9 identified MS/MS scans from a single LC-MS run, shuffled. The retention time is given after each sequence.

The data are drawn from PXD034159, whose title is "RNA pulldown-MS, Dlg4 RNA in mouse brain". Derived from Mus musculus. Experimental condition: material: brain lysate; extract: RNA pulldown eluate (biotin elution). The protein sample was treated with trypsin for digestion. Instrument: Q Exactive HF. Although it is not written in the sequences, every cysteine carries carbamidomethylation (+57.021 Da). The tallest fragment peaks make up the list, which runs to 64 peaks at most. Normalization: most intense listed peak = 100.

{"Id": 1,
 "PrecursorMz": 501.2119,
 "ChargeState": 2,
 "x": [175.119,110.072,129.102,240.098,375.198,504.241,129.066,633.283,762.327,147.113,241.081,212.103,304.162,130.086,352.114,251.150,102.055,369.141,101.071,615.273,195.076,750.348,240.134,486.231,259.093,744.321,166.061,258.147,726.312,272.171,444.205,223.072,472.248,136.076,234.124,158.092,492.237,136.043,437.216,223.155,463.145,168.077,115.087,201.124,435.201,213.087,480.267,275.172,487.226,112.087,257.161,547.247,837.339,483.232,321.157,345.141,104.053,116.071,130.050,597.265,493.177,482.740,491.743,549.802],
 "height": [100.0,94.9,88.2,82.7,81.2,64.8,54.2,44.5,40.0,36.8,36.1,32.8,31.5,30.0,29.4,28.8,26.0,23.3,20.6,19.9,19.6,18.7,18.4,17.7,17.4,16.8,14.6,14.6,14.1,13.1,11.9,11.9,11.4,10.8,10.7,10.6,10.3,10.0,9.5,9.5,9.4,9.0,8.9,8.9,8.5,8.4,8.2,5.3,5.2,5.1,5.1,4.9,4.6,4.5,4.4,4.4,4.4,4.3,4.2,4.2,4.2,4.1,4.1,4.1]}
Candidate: [Gln->pyro-Glu]-QQEEEAER
Confidence in the match: 0.99
Lower-ranked matches: none in contention
Labelled peaks: 101.071: immonium Q, 102.055: immonium E, 112.087: immonium R-NH3, 158.092: y(1)-NH3, 175.119: y(1), 212.103: a(2), 223.072: b(2)-NH3, 240.098: b(2), 241.081: internal-EE-H2O, 259.093: internal-EE, 304.162: y(2), 352.114: b(3)-NH3, 369.141: b(3), 375.198: y(3), 486.231: y(4)-H2O, 504.241: y(4), 615.273: y(5)-H2O, 633.283: y(5), 744.321: y(6)-H2O, 762.327: y(6)
Retention time: 14.9 min

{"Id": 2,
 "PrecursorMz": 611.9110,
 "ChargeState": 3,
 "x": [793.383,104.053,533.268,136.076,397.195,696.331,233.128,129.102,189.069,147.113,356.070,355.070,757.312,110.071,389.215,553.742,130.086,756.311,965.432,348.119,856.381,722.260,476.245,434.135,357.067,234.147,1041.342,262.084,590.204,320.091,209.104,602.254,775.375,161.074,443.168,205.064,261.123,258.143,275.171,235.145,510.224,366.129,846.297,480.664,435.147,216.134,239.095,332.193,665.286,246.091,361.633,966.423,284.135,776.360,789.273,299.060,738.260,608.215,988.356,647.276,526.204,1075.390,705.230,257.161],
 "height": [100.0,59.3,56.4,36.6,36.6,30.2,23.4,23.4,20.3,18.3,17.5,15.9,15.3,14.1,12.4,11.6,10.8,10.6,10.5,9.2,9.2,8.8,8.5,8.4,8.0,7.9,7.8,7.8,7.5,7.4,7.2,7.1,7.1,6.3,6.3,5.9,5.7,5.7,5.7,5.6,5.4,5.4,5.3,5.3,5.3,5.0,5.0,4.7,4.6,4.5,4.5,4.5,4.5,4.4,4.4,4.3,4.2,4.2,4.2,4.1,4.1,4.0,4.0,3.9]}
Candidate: MGGGGTM[Oxidation]NM[Oxidation]GDPYGSGGQK
Confidence in the match: 0.90
Lower-ranked matches: M[Oxidation]GGGGTMNM[Oxidation]GDPYGSGGQK (0.05)
Same sequence; the site is what is uncertain.
Labelled peaks under the best match: 104.053: immonium M, 129.102: y(1)-H2O, 130.086: y(1)-NH3, 136.076: immonium Y, 147.113: y(1), 161.074: a(2), 189.069: b(2), 205.064: internal-M[Oxidation]G, 233.128: internal-PY-CO, 246.091: b(3), 257.161: y(2)-H2O, 258.143: y(2)-NH3, 261.123: internal-PY, 262.084: internal-M[Oxidation]N, 275.171: y(2), 320.091: internal-M[Oxidation]GD, 332.193: y(3), 389.215: y(4), 397.195: y(8)²⁺, 434.135: internal-NM[Oxidation]GD, 443.168: b(6)-H2O, 476.245: y(5), 533.268: y(6), 590.204: b(7)-H2O, 608.215: b(7), 696.331: y(7), 705.230: b(8)-NH3, 722.260: b(8), 757.312: y(15)-H2O²⁺, 775.375: y(8)-H2O, 776.360: y(8)-NH3, 793.383: y(8), 965.432: y(10), 1041.342: b(11)
Retention time: 18.3 min

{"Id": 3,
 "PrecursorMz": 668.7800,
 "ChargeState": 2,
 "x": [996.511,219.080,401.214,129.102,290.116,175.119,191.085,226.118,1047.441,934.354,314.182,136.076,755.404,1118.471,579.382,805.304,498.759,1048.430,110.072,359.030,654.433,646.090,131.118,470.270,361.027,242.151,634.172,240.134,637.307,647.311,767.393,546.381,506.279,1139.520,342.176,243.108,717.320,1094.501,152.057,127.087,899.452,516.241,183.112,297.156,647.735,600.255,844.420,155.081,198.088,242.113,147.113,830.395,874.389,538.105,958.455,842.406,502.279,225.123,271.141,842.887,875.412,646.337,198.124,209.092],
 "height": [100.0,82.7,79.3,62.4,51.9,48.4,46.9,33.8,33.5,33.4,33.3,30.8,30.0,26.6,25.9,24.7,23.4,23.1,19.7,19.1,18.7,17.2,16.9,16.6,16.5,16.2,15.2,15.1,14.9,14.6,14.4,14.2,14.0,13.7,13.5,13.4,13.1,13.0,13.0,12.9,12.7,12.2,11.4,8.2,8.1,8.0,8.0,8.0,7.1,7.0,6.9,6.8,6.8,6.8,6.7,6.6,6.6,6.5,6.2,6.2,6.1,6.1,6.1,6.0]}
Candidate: M[Oxidation]AALECEDPER
Confidence in the match: 0.99
Lower-ranked matches: none in contention
Labelled peaks: 155.081: b(2)-CH4SO, 175.119: y(1), 191.085: a(2), 219.080: b(2), 226.118: b(3)-CH4SO, 290.116: b(3), 401.214: y(3), 516.241: y(4), 934.354: y(7), 1047.441: y(8), 1118.471: y(9)
Retention time: 22.6 min

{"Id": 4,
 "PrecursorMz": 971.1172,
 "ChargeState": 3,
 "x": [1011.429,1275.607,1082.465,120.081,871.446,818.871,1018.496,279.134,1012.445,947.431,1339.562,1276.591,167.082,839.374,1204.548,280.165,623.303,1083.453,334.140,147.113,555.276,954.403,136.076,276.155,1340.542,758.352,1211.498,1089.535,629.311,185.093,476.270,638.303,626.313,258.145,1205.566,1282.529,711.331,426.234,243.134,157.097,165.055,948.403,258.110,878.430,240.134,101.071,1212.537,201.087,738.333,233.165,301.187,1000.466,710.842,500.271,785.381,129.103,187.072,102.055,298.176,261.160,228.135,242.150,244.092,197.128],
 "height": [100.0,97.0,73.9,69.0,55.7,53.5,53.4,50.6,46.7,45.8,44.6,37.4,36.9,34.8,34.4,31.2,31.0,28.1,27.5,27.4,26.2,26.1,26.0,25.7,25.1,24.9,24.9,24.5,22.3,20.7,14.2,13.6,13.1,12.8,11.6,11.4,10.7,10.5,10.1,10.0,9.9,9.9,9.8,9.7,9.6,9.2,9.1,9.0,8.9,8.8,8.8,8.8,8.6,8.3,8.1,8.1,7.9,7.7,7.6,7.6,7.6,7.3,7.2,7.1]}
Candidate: KEELEELFADAPSLGAEAGDTDM[Oxidation]SIEK
Confidence in the match: 0.99
Lower-ranked matches: none in contention
Labelled peaks: 102.055: immonium E, 120.081: immonium F, 129.103: y(1)-H2O, 147.113: y(1), 185.093: b(3)-H2O²⁺, 187.072: internal-AD, 201.087: internal-AE, 233.165: internal-LF-CO, 240.134: b(2)-H2O, 242.150: internal-LGA, 243.134: internal-EL, 244.092: internal-AGD, 258.145: b(2), 261.160: internal-LF, 276.155: y(2), 280.165: internal-PSL-H2O, 298.176: internal-PSL, 334.140: internal-FAD, 426.234: internal-PSLGA, 476.270: y(4), 500.271: b(4), 555.276: internal-PSLGAE, 623.303: y(5), 629.311: b(5), 638.303: b(11)²⁺, 738.333: y(6), 758.352: b(6), 818.871: y(16)²⁺, 839.374: y(7), 871.446: b(7), 947.431: y(19)²⁺, 954.403: y(8), 1011.429: y(9), 1012.445: y(20)-NH3²⁺, 1018.496: b(8), 1082.465: y(10), 1089.535: b(9), 1211.498: y(11), 1275.607: b(11), 1282.529: y(12), 1339.562: y(13)
Retention time: 58.6 min

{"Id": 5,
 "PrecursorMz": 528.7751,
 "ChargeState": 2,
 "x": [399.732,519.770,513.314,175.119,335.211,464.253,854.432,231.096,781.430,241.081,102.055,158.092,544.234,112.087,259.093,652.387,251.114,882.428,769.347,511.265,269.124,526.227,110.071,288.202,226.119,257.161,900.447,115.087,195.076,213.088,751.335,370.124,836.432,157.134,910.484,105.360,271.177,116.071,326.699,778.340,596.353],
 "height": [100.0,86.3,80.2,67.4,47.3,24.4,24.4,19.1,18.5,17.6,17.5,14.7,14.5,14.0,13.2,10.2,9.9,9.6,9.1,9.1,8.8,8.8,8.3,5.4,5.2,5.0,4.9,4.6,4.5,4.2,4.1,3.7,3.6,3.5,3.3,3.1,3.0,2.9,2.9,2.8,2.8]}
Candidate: EEERPQIR
Confidence in the match: 0.99
Lower-ranked matches: none in contention
Labelled peaks: 102.055: a(1), 112.087: immonium R-NH3, 158.092: y(1)-NH3, 175.119: y(1), 226.119: internal-PQ, 231.096: a(2), 241.081: b(2)-H2O, 257.161: y(4)²⁺, 259.093: b(2), 271.177: y(2)-NH3, 288.202: y(2), 326.699: y(5)-NH3²⁺, 335.211: y(5)²⁺, 370.124: b(3)-H2O, 399.732: y(6)²⁺, 464.253: y(7)²⁺, 511.265: internal-ERPQ, 513.314: y(4), 519.770: p-H2O²⁺, 526.227: b(4)-H2O, 544.234: b(4), 652.387: y(5)-NH3, 751.335: b(6)-H2O, 769.347: b(6), 781.430: y(6)-NH3, 854.432: a(7), 882.428: b(7)
Retention time: 16.5 min

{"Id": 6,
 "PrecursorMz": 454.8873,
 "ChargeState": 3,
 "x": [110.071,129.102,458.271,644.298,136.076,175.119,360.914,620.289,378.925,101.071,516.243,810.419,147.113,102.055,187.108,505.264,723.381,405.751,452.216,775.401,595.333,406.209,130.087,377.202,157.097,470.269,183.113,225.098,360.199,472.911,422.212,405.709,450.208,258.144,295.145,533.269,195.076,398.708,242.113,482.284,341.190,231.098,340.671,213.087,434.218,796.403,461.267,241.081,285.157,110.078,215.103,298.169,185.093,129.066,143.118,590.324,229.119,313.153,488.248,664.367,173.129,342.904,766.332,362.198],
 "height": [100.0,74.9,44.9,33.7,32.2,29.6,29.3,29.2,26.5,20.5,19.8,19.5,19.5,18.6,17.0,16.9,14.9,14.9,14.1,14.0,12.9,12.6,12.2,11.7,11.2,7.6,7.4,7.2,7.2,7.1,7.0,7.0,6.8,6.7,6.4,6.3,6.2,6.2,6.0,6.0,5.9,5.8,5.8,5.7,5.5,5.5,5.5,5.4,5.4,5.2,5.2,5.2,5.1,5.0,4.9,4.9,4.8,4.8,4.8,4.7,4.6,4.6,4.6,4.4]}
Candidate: TREEQVDGATEK
Confidence in the match: 0.99
Lower-ranked matches: none in contention
Labelled peaks: 101.071: immonium Q, 102.055: immonium E, 129.102: y(1)-H2O, 130.087: y(1)-NH3, 147.113: y(1), 258.144: y(2)-H2O, 377.202: y(3), 488.248: a(4), 505.264: y(5), 516.243: b(4), 620.289: y(6), 644.298: b(5)
Retention time: 14.1 min

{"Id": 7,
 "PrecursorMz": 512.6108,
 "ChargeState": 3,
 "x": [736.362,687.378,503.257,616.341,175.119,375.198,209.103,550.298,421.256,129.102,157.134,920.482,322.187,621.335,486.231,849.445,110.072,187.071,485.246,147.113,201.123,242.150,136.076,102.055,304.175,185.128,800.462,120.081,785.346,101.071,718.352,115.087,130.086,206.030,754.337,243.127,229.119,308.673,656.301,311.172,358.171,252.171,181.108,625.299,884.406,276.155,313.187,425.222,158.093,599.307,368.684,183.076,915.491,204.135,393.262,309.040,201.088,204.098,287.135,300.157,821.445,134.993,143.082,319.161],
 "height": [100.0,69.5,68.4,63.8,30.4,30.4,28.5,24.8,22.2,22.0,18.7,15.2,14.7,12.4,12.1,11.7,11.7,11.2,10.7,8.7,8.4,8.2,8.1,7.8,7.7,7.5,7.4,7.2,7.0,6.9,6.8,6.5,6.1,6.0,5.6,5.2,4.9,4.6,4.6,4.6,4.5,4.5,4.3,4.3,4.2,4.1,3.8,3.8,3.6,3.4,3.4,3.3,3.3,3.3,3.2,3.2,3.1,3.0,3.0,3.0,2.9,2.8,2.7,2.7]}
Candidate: HALVEADIAIQAER
Confidence in the match: 0.99
Lower-ranked matches: none in contention
Labelled peaks: 101.071: immonium Q, 102.055: immonium E, 110.072: immonium H, 157.134: internal-AL-CO, 158.093: y(1)-NH3, 175.119: y(1), 181.108: a(2), 183.076: internal-EA-H2O, 185.128: internal-AL, 187.071: internal-AD, 201.088: internal-EA, 201.123: internal-VE-CO, 209.103: b(2), 229.119: internal-VE, 242.150: internal-IQ, 243.127: y(4)-H2O²⁺, 287.135: y(2)-NH3, 300.157: y(5)-NH3²⁺, 304.175: b(3)-H2O, 308.673: y(5)²⁺, 311.172: b(6)²⁺, 313.187: internal-AIQ, 322.187: b(3), 358.171: y(3)-NH3, 368.684: b(7)²⁺, 375.198: y(3), 393.262: a(4), 421.256: b(4), 425.222: b(8)²⁺, 485.246: y(4)-H2O, 486.231: y(4)-NH3, 503.257: y(4), 550.298: b(5), 616.341: y(5), 621.335: b(6), 687.378: y(6), 718.352: b(7)-H2O, 736.362: b(7), 800.462: y(7), 849.445: b(8), 915.491: y(8), 920.482: b(9)
Retention time: 39.2 min

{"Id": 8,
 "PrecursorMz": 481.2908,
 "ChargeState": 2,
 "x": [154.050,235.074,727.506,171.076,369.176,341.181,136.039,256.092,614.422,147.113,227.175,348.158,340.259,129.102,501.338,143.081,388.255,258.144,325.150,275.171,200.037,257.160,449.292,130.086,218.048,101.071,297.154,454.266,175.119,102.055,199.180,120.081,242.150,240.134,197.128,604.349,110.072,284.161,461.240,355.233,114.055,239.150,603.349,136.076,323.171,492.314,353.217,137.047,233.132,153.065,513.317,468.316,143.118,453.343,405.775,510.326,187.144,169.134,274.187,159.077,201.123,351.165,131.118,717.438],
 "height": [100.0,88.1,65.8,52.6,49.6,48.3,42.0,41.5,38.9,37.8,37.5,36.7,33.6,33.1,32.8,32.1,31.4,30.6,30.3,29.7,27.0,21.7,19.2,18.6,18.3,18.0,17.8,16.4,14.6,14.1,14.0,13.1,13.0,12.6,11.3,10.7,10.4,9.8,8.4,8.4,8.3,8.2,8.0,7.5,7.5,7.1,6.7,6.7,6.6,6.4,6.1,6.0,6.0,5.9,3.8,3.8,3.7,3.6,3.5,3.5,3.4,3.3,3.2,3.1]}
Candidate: SM[Oxidation]LLLLQK
Confidence in the match: 0.99
Lower-ranked matches: none in contention
Labelled peaks: 101.071: immonium Q, 129.102: y(1)-H2O, 130.086: y(1)-NH3, 147.113: y(1), 171.076: b(2)-CH4SO, 235.074: b(2), 257.160: y(2)-H2O, 258.144: y(2)-NH3, 275.171: y(2), 284.161: b(3)-CH4SO, 340.259: internal-LLL, 348.158: b(3), 355.233: internal-LLQ, 388.255: y(3), 449.292: p-CH4SO²⁺, 453.343: internal-LLLL, 461.240: b(4), 468.316: internal-LLLQ, 501.338: y(4), 510.326: b(5)-CH4SO, 614.422: y(5), 727.506: y(6)
Retention time: 43.6 min

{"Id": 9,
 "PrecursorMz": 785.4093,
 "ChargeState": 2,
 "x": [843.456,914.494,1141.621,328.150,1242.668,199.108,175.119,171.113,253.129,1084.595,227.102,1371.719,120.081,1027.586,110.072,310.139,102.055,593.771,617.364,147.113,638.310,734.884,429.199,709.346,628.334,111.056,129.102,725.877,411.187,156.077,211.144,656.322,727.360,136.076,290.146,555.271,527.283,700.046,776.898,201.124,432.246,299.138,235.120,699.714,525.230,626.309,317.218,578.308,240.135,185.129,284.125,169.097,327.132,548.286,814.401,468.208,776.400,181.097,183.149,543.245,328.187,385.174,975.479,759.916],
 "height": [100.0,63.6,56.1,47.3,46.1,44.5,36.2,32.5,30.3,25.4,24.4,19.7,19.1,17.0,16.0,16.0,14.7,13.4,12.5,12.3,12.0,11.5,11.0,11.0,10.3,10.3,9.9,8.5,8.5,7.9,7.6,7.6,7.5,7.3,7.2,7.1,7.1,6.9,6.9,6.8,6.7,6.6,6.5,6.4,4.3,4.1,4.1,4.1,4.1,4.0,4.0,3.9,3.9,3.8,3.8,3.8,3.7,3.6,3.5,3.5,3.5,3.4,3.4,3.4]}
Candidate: TPETGGLAPETLLDR
Confidence in the match: 0.99
Lower-ranked matches: none in contention
Labelled peaks: 102.055: immonium E, 169.097: internal-AP, 171.113: a(2), 175.119: y(1), 181.097: b(2)-H2O, 185.129: internal-LA, 199.108: b(2), 227.102: internal-PE, 290.146: y(2), 310.139: b(3)-H2O, 328.150: b(3), 385.174: internal-PETG, 411.187: b(4)-H2O, 429.199: b(4), 468.208: b(5)-H2O, 525.230: b(6)-H2O, 543.245: b(6), 617.364: y(5), 628.334: a(7), 638.310: b(7)-H2O, 656.322: b(7), 709.346: b(8)-H2O, 725.877: y(14)-H2O²⁺, 727.360: b(8), 734.884: y(14)²⁺, 776.400: p-H2O²⁺, 776.898: p-NH3²⁺, 843.456: y(7), 914.494: y(8), 1027.586: y(9), 1084.595: y(10), 1141.621: y(11), 1242.668: y(12), 1371.719: y(13)
Retention time: 48.8 min